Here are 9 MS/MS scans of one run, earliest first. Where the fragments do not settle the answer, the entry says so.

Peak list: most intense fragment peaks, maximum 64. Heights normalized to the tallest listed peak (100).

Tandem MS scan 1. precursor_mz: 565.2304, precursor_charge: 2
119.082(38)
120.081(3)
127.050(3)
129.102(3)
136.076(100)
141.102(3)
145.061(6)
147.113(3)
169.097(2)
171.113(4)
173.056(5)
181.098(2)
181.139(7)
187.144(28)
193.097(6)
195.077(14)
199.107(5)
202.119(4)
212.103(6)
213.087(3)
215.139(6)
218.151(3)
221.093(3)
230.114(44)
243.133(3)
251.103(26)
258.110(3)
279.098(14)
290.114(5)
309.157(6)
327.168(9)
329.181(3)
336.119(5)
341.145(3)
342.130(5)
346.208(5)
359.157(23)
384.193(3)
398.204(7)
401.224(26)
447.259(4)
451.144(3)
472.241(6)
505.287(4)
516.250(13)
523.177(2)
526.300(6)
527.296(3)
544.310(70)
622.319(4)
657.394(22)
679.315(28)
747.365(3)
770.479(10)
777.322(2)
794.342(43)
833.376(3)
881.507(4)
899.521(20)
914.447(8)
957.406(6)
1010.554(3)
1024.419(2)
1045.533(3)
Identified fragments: 181.139: y1, 401.224: y3, 516.250: y4, 679.315: y5, 794.342: y6, 957.406: y7, 173.056: b2, 336.119: b3, 451.144: b4, 384.193: y3-NH3, 777.322: y6-NH3, 145.061: a2, 136.076: imm(Y)
Proposed peptide: DGYDYDGYR(+6)
Assignment confidence: confident, 99%

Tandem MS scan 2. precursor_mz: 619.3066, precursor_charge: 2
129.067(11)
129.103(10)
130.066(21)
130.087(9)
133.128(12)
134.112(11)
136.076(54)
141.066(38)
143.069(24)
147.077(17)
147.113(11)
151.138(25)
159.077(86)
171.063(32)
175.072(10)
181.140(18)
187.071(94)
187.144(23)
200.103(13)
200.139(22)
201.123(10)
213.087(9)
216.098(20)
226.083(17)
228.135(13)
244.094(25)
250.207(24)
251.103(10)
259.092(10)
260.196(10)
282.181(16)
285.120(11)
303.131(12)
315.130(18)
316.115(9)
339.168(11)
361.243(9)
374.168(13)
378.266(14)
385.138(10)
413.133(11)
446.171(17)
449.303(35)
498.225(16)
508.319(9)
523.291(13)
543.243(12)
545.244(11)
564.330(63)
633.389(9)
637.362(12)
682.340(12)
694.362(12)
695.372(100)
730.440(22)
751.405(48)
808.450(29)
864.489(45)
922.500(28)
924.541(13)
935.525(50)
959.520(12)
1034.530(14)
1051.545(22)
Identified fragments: 151.138: y1, 250.207: y2, 378.266: y3, 449.303: y4, 564.330: y5, 695.372: y6, 808.450: y7, 922.500: y8, 1051.545: y9, 187.071: b2, 316.115: b3, 543.243: b5, 133.128: y1-H2O, 134.112: y1-NH3, 361.243: y3-NH3, 413.133: b4-NH3, 159.077: a2, 200.103: int. AQ, 200.139: int. NL-CO, 216.098: int. EN-CO, 226.083: int. EN-H2O, 228.135: int. NL, 244.094: int. EN, 259.092: int. EE, 315.130: int. DAQ, 446.171: int. MDAQ
Proposed peptide: GEENLMDAQVK(+4)
Assignment confidence: confident, 99%

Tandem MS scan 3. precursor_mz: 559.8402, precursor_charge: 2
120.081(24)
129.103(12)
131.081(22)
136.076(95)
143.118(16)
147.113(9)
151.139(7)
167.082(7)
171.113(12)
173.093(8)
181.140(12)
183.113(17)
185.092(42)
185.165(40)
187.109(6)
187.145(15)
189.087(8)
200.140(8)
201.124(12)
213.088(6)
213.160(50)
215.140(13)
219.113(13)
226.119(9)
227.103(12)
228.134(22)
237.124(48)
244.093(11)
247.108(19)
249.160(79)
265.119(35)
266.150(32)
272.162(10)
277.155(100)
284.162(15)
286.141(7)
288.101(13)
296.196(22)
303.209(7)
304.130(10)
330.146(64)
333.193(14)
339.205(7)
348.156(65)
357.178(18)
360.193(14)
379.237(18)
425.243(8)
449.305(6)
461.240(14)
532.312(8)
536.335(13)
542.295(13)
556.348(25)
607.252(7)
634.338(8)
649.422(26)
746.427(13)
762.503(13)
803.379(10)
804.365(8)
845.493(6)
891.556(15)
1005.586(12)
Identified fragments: 151.139: y1, 449.305: y4, 536.335: y5, 649.422: y6, 762.503: y7, 891.556: y8, 1005.586: y9, 228.134: b2, 357.178: b3, 200.140: a2
Proposed peptide: INEILSNALK(+4)
Assignment confidence: fairly confident, 90%

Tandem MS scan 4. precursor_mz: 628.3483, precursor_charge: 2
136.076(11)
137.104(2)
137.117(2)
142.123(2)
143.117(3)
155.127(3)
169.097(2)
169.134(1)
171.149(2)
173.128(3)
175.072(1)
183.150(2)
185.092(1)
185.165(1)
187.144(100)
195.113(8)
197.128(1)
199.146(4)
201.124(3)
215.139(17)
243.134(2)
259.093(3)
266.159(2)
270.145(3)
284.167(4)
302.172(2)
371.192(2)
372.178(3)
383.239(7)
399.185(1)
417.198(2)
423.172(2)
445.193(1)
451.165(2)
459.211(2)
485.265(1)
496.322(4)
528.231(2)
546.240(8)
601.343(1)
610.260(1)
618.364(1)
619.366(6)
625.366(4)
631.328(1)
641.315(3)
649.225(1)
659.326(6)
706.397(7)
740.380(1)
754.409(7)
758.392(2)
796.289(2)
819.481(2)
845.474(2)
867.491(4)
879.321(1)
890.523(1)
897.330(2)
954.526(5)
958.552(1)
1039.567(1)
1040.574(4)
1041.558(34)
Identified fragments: 155.127: y1, 284.167: y2, 383.239: y3, 496.322: y4, 625.366: y5, 754.409: y6, 867.491: y7, 954.526: y8, 1041.558: y9, 215.139: b2, 302.172: b3, 631.328: b6, 137.117: y1-H2O, 266.159: y2-H2O, 197.128: b2-H2O, 371.192: b4-H2O, 187.144: a2, 173.128: int. IS-CO, 175.072: int. SS, 201.124: int. IS, 243.134: int. LE, 259.093: int. EE, 372.178: int. LEE, 417.198: int. SSLE, 459.211: int. SLEE, 485.265: int. LEEI
Proposed peptide: TISSLEEIVEK(+8)
Assignment confidence: confident, 99%

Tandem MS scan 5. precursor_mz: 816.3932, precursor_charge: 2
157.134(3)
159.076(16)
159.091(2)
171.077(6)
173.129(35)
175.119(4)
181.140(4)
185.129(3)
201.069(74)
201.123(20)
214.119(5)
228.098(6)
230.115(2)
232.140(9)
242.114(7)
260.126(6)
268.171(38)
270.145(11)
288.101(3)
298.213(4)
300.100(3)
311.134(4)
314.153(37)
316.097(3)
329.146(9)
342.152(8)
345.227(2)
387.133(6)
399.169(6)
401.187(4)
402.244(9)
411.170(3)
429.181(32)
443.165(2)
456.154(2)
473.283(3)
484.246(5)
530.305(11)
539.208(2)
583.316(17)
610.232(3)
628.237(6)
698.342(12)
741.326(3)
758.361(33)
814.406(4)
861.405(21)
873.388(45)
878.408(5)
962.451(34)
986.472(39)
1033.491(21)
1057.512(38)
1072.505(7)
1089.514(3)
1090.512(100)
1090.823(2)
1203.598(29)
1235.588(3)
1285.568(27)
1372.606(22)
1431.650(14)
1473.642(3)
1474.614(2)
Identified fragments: 181.140: y1, 268.171: y2, 484.246: y4, 583.316: y5, 698.342: y6, 861.405: y7, 962.451: y8, 1033.491: y9, 1090.512: y10, 1203.598: y11, 1431.650: y12, 201.123: b2, 429.181: b3, 1072.505: y10-H2O, 411.170: b3-H2O, 173.129: a2, 401.187: a3, 230.115: int. GAT, 399.169: int. C[+125.0477]IG
Proposed peptide: SLC[+125.0477]IGATYDVTDSR[+6.0201]
Assignment confidence: fairly confident, 90%

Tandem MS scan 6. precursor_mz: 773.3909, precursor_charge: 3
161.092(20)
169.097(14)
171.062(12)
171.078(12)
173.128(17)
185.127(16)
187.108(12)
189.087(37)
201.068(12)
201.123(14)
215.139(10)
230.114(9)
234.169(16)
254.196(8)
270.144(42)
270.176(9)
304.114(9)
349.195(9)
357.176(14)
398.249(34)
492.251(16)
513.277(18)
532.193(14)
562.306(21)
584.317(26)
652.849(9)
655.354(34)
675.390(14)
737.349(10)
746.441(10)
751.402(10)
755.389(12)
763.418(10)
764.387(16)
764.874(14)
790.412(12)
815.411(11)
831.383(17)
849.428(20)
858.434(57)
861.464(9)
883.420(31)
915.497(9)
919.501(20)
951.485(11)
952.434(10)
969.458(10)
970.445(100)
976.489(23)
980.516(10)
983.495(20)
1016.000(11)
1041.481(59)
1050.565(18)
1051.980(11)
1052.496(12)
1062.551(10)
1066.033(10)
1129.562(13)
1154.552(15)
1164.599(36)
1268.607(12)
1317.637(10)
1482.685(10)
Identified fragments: 254.196: y2, 398.249: y4, 513.277: y5, 584.317: y6, 655.354: y7, 883.420: y8, 970.445: y9, 1041.481: y10, 1154.552: y11, 1268.607: y12, 1482.685: y14, 858.434: y16²⁺, 1016.000: y19²⁺, 189.087: b2, 951.485: b9, 1050.565: b10, 1164.599: b11, 952.434: y9-H2O, 849.428: y16-H2O²⁺, 171.078: b2-H2O, 270.144: b3-H2O, 357.176: b4-H2O, 161.092: a2, 169.097: int. VS-H2O, 173.128: int. TV-CO, 185.127: int. LA, 187.108: int. VS, 201.123: int. TV, 234.169: int. PK[+8.0142], 349.195: int. DPK[+8.0142], 562.306: int. PK[+8.0142]DVN, 675.390: int. PK[+8.0142]DVNL
Proposed peptide: STVSLDPK[+8.0142]DVNLASC[+125.0477]AADGSVK[+8.0142]
Assignment confidence: fairly confident, 90%

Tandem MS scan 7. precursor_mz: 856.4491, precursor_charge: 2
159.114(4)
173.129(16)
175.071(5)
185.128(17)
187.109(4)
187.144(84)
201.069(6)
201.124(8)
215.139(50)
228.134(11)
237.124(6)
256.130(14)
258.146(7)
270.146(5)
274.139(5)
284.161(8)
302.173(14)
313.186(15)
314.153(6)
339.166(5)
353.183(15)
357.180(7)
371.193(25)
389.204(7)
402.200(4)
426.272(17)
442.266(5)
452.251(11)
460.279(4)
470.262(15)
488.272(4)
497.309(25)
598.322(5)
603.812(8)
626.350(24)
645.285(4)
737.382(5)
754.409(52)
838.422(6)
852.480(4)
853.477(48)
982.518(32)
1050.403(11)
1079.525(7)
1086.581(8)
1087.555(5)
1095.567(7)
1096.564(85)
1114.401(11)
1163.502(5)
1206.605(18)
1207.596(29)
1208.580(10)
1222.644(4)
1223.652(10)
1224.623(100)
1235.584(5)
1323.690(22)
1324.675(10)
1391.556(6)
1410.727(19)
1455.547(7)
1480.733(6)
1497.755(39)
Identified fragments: 185.128: y1, 313.186: y2, 426.272: y3, 497.309: y4, 626.350: y5, 754.409: y6, 853.477: y7, 982.518: y8, 1096.564: y9, 1224.623: y10, 1323.690: y11, 1410.727: y12, 1497.755: y13, 215.139: b2, 302.173: b3, 389.204: b4, 488.272: b5, 737.382: y6-NH3, 1206.605: y10-H2O, 1207.596: y10-NH3, 603.812: y10-H2O²⁺, 1480.733: y13-NH3, 284.161: b3-H2O, 371.193: b4-H2O, 470.262: b5-H2O, 598.322: b6-H2O, 187.144: a2, 460.279: a5, 159.114: int. SV-CO, 173.129: int. LS-CO, 175.071: int. SS, 187.109: int. SV, 201.124: int. LS, 228.134: int. VQ, 256.130: int. SSV-H2O, 274.139: int. SSV, 339.166: int. EVQ-H2O, 357.180: int. EVQ, 402.200: int. SSVQ
Proposed peptide: TLSSVQNEVQEALQR(+10)
Assignment confidence: confident, 99%

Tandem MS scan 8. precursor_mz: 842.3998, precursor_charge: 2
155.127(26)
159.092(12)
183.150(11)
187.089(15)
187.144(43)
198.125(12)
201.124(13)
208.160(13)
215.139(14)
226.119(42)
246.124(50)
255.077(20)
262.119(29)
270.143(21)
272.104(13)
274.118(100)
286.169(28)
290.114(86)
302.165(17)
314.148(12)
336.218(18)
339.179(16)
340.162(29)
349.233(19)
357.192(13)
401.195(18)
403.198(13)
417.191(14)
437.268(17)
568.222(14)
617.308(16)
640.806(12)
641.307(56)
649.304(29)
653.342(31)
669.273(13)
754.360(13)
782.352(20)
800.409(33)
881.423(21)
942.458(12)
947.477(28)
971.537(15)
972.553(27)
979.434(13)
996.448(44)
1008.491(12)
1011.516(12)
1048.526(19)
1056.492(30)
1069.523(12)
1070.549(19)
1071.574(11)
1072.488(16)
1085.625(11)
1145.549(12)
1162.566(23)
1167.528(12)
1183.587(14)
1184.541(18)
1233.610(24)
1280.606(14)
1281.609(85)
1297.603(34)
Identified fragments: 155.127: y1, 286.169: y2, 401.195: y3, 942.458: y7, 1056.492: y8, 1281.609: y10, 641.307: y10²⁺, 290.114: b2, 403.198: b3, 1184.541: b9, 272.104: b2-H2O, 262.119: a2, 340.162: int. PQN, 568.222: int. PQNC[+125.0477], 782.352: int. PQNC[+125.0477]TL, 159.092: imm(W)
Proposed peptide: SW[+15.9949]LPQNC[+125.0477]TLVDMK[+8.0142]
Assignment confidence: tentative, 55%
Other possibilities: another sequence or form, tentative, 45%

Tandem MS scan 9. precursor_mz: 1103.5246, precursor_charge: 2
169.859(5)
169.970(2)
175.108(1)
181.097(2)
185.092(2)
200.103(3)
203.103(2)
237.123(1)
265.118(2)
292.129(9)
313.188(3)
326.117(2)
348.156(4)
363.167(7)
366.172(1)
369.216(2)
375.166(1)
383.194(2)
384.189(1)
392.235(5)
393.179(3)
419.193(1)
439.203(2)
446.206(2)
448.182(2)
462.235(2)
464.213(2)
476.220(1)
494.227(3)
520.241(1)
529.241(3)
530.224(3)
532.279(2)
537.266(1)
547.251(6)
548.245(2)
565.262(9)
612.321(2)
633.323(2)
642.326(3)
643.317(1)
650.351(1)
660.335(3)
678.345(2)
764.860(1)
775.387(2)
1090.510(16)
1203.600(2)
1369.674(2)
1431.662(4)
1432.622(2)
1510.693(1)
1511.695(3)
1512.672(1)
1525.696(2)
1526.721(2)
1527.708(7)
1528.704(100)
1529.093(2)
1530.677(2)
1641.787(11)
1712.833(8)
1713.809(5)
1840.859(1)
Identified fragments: 392.235: y3, 612.321: y5, 1090.510: y9, 1203.600: y10, 1528.704: y12, 764.860: y12²⁺, 1641.787: y13, 1712.833: y14, 1840.859: y15, 203.103: b2, 366.172: b3, 494.227: b4, 565.262: b5, 678.345: b6, 775.387: b7, 1431.662: b12, 1510.693: y12-H2O, 1511.695: y12-NH3, 185.092: b2-H2O, 348.156: b3-H2O, 476.220: b4-H2O, 547.251: b5-H2O, 548.245: b5-NH3, 660.335: b6-H2O, 175.108: a2, 537.266: a5, 650.351: a6, 200.103: int. QA, 237.123: int. TY-CO, 265.118: int. TY, 292.129: int. YQ, 313.188: int. QAL, 326.117: int. PC[+125.0477], 363.167: int. YQA, 375.166: int. YPN, 393.179: int. TYQ, 439.203: int. LPC[+125.0477], 464.213: int. TYQA
Proposed peptide: TTYQALPC[+125.0477]LPSMYGYPNR[+6.0201]
Assignment confidence: fairly confident, 90%

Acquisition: The sample analysed here came from Homo sapiens. The study asks how cells tolerate RNA damage caused by the chemotherapeutic nucleoside analogue azacytidine, and identifies RNF25 as a resistance factor and GCN1/GCN2 as mediators of the integrated stress response. Triple-SILAC-labelled HAP1 cells of different genotypes (control AAVS, RNF25, GCN1 or GCN2 knockout) were treated with cytidine or azacytidine for 4 hours. Labels were pooled, and ubiquitylome (diGly) and phosphoproteome enrichments were analysed. Sample details: strain: HAP1; material: cells; dose: 5 µM; time: 4 hours; extract: diGly (ubiquitin remnant) peptide enrichment. The sample was digested using trypsin. Peptides were fragmented with HCD and the spectra were recorded on Q Exactive Plus.